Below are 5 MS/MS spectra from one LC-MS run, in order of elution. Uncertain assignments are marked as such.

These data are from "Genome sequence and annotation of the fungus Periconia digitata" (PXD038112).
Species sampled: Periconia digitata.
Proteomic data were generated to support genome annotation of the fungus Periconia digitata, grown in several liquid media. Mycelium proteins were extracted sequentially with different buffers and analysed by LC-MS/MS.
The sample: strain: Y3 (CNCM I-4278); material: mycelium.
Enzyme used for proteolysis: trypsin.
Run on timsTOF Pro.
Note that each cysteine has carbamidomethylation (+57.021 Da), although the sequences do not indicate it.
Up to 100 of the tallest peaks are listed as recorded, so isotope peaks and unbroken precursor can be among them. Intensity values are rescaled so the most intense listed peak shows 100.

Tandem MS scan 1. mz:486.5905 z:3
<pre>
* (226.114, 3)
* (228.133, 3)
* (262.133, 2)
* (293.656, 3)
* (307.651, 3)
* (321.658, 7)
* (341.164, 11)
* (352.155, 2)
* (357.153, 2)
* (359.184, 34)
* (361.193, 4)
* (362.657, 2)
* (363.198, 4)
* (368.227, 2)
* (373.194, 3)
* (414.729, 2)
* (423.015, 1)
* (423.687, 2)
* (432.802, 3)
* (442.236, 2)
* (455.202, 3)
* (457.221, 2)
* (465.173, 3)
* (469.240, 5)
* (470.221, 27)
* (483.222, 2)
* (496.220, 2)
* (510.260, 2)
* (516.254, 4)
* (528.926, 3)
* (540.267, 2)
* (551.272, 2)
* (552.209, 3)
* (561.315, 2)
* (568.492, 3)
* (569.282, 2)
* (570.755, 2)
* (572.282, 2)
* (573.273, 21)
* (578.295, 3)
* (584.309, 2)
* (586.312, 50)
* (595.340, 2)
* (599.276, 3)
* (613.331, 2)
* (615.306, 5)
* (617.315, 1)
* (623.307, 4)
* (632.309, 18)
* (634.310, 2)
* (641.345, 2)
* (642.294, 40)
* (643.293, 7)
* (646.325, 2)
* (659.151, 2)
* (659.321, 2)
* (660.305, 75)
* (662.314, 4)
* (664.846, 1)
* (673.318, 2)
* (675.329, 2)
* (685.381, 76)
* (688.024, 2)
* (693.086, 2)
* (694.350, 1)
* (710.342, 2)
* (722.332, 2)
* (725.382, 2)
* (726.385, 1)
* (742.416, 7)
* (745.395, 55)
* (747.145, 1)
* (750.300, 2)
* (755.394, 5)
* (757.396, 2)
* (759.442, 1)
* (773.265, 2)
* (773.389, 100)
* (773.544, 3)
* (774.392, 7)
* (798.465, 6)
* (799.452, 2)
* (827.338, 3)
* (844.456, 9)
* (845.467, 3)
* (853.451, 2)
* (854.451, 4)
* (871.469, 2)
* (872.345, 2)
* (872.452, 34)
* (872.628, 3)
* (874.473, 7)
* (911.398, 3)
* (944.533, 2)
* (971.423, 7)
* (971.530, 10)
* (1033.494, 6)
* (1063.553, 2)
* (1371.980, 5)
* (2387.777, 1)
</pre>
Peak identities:
* 773.389 = y8
* 685.381 = b6
* 660.305 = y7
* 642.294 = y7-H2O
* 573.273 = y6
* 643.293 = y7-H2O M+1
* 774.392 = y8 M+1
* 798.465 = b7
* 578.295 = y11-H2O^2
* 641.345 = b12^2
Proposed peptide: GVKRM(ox)PLSTAHSGT [50%]; or something unlisted [50%]

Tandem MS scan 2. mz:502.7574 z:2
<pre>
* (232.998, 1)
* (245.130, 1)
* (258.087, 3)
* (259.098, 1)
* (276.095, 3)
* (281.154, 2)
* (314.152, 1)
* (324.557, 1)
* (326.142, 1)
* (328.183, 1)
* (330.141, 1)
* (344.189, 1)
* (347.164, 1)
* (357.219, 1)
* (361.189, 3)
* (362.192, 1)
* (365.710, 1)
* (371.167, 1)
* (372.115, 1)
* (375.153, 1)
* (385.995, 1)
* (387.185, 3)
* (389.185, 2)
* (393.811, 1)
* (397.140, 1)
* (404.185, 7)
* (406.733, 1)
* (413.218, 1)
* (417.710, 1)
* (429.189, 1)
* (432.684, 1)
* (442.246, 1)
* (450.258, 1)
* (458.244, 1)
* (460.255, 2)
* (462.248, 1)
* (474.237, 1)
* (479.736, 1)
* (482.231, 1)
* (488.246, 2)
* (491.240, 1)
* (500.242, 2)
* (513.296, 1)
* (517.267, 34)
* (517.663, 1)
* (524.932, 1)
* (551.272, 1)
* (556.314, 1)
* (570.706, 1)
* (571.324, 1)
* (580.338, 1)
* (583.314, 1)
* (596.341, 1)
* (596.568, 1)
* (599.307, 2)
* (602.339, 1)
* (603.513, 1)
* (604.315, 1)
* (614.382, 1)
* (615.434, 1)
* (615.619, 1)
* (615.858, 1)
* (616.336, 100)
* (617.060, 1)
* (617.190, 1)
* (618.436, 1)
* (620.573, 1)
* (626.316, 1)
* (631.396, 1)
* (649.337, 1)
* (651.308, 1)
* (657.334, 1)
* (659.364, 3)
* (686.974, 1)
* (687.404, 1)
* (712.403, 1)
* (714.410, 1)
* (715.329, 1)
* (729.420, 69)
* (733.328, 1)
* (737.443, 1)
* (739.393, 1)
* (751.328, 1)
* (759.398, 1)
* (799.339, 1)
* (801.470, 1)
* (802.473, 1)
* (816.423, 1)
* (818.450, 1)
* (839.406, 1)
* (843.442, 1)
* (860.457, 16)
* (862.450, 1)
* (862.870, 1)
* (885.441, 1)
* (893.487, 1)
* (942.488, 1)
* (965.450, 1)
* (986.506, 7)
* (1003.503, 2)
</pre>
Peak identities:
* 616.336 = y5
* 729.420 = y6
* 517.267 = y4
* 860.457 = y7
* 404.185 = y3
* 258.087 = b3-H2O
* 276.095 = b3
* 361.189 = a4
* 460.255 = a5
* 500.242 = y4-NH3
* 389.185 = b4
* 599.307 = y5-NH3
* 488.246 = b5
* 362.192 = a4 M+1
* 371.167 = b4-H2O
* 583.314 = b6-H2O
* 843.442 = y7-NH3
* 245.130 = internal MI
Proposed peptide: GSMIVLNDR [99%]

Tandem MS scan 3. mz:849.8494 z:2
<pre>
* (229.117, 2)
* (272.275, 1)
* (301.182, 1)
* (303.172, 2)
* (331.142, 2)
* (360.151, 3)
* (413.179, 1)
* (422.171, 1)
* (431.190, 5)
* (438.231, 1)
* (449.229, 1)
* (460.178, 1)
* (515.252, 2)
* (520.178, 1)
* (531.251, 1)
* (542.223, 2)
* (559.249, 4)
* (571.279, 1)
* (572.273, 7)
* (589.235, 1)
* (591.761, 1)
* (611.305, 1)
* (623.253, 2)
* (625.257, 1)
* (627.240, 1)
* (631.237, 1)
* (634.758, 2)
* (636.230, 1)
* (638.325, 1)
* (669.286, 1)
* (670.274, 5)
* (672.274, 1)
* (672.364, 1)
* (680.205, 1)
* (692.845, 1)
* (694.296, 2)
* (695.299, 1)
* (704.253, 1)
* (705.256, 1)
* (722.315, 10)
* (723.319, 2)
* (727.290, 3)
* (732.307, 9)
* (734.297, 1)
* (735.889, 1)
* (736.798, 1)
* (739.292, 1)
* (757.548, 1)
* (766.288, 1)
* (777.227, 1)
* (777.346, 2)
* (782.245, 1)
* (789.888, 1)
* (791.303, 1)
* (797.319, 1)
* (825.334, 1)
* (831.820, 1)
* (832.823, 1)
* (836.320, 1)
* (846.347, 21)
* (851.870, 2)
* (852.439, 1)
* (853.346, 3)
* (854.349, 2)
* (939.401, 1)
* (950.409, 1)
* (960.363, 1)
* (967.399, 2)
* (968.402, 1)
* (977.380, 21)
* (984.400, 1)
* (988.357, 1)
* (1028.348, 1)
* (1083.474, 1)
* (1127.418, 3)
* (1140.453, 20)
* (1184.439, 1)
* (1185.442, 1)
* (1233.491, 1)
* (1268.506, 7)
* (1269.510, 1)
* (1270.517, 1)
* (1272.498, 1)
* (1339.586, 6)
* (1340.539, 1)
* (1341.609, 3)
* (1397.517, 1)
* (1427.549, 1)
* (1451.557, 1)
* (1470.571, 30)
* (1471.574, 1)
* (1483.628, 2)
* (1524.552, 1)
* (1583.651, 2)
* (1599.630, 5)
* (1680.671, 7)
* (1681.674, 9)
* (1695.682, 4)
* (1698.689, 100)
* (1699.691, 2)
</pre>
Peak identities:
* 1698.689 = parent
* 1470.571 = y13
* 977.380 = y9
* 846.347 = y8
* 1140.453 = y10
* 722.315 = b6
* 732.307 = y7
* 1268.506 = y11
* 572.273 = y6
* 670.274 = y12^2
* 431.190 = b4
* 1599.630 = y14
* 559.249 = b5
* 853.346 = b7
* 727.290 = y13-NH3^2
* 1127.418 = b9
* 360.151 = b3
* 723.319 = b6 M+1
* 303.172 = y3
* 967.399 = b8
* 229.117 = b2
* 515.252 = y5
* 854.349 = b7 M+1
* 1699.691 = parent M+1
* 542.223 = b5-NH3
* 634.758 = y11^2
* 331.142 = internal MAQ
* 939.401 = a8
* 836.320 = b7-NH3
* 1524.552 = b14
* 968.402 = b8 M+1
* 960.363 = y9-NH3
* 1184.439 = b10
* 1269.510 = y11 M+1
* 1185.442 = b10 M+1
* 413.179 = b4-H2O
* 1471.574 = y13 M+1
* 791.303 = y14-H2O^2
* 1270.517 = y11 M+2
* 531.251 = a5
Proposed peptide: VEMAQYMNCGPDGAR [99%]

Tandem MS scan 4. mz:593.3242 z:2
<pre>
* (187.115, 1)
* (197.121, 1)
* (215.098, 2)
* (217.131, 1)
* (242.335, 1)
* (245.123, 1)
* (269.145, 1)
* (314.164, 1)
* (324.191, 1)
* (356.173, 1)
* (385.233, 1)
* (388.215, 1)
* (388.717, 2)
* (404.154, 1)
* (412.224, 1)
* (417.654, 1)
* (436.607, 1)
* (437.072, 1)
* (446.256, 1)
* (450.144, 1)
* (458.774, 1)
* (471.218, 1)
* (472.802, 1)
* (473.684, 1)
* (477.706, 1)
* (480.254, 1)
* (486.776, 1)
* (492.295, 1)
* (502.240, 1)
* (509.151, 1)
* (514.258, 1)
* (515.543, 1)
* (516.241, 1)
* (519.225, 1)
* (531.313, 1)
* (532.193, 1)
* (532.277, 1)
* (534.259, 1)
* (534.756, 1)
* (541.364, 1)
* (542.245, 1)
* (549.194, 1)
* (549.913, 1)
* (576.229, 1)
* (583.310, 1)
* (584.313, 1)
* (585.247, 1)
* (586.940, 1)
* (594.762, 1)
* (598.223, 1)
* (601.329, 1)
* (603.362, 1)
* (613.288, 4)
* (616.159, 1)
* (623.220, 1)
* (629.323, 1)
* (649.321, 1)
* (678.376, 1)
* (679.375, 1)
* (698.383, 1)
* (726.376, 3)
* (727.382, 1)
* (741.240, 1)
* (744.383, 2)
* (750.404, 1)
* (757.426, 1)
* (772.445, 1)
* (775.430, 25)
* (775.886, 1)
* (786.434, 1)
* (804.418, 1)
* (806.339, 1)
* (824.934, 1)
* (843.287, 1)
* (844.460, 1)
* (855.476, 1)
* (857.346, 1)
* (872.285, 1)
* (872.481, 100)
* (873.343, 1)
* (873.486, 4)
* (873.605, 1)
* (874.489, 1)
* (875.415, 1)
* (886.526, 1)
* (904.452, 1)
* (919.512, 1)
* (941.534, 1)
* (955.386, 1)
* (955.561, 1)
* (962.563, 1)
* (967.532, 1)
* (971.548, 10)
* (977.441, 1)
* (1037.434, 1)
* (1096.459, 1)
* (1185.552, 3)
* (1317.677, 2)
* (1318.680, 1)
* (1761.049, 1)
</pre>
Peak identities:
* 872.481 = y8
* 775.430 = y7
* 971.548 = y9
* 873.486 = y8 M+1
* 215.098 = b2
* 678.376 = y6
* 874.489 = y8 M+2
* 471.218 = internal PPFE
* 516.241 = internal PFEAA
* 629.323 = internal PFEAAL
* 388.215 = y7^2
* 531.313 = y5
* 679.375 = y6 M+1
Proposed peptide: DVVPPFEAALK [90%]

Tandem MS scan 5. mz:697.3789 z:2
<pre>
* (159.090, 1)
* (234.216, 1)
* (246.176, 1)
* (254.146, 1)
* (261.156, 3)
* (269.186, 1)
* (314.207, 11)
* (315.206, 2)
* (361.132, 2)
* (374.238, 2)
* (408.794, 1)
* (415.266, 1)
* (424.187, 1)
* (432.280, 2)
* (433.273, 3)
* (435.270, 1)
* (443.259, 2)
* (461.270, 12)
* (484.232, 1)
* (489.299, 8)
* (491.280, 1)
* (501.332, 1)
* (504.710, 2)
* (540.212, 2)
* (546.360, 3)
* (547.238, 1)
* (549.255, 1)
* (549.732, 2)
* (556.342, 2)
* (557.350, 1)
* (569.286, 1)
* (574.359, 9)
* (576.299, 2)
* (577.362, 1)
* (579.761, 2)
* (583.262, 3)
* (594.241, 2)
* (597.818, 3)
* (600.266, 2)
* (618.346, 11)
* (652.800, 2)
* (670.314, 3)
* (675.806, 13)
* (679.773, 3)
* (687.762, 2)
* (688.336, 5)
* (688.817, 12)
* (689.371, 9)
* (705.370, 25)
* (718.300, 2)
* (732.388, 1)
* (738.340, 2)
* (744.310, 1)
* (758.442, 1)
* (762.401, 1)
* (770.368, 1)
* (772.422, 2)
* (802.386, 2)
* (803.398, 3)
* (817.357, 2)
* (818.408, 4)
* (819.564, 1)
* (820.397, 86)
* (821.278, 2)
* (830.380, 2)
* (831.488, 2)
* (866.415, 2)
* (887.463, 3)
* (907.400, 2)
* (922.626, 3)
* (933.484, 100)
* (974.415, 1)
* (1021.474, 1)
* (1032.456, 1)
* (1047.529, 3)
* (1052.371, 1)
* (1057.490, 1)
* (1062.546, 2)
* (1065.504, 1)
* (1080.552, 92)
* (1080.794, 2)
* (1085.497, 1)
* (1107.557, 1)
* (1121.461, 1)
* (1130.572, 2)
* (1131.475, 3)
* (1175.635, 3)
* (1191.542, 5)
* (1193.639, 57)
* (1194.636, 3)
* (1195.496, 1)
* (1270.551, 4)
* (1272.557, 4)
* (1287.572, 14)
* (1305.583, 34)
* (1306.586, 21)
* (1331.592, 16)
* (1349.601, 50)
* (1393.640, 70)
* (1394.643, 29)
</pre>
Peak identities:
* 933.484 = y9
* 1080.552 = y10
* 820.397 = y8
* 1193.639 = y11
* 705.370 = y7
* 461.270 = b4
* 314.207 = b3
* 618.346 = y6
* 574.359 = b5
* 689.371 = b6
* 489.299 = y5
* 688.336 = y7-NH3
* 546.360 = a5
* 261.156 = internal LF
* 1175.635 = y11-H2O
* 1194.636 = y11 M+1
* 887.463 = b8-H2O
* 1062.546 = y10-H2O
* 556.342 = b5-H2O
* 443.259 = b4-H2O
* 432.280 = y4
* 361.132 = internal SEGS
* 1130.572 = b11-H2O
* 802.386 = y8-H2O
* 557.350 = b5-H2O M+1
* 246.176 = y2
Proposed peptide: SLLFLDSEGSVVK [99%]